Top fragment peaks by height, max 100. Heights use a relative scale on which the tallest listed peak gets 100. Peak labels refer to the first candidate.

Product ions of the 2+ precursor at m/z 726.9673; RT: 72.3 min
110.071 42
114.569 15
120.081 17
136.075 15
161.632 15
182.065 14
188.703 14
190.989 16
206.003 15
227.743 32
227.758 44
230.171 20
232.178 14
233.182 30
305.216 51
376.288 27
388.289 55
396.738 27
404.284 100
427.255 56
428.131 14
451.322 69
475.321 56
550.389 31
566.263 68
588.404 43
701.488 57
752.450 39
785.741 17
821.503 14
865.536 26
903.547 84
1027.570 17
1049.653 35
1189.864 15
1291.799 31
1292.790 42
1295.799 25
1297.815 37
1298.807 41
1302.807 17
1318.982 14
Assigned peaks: y1 = 451.322 | y2 = 550.389 | y4 = 752.450 | y5 = 865.536 | y7 = 1049.653 | b1 = 404.284 | b2 = 475.321 | b3 = 588.404 | b4 = 701.488 | b6 = 903.547 | a1 = 376.288 | whole tag = 305.216
Putative peptide: (+304.21)-VALLSDVK(+304.21)
Confidence: 0.99
Molecular formula: C54[13C]14H119N11[15N]4O18; Calculated monoisotopic mass: 1451.9209 Da; Matched intensity: 44%; Cleavages seen: 6 of 7; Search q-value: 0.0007; Neutral mass: 1451.920 Da

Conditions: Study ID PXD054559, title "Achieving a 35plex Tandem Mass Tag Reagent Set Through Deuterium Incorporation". Origin (species): Homo sapiens. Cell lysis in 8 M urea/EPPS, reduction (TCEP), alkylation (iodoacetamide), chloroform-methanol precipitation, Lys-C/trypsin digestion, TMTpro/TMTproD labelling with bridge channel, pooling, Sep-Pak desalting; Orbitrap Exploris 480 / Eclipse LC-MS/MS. Experimental condition: material: cells. Proteins were proteolysed with trypsin. Fragmentation type: HCD.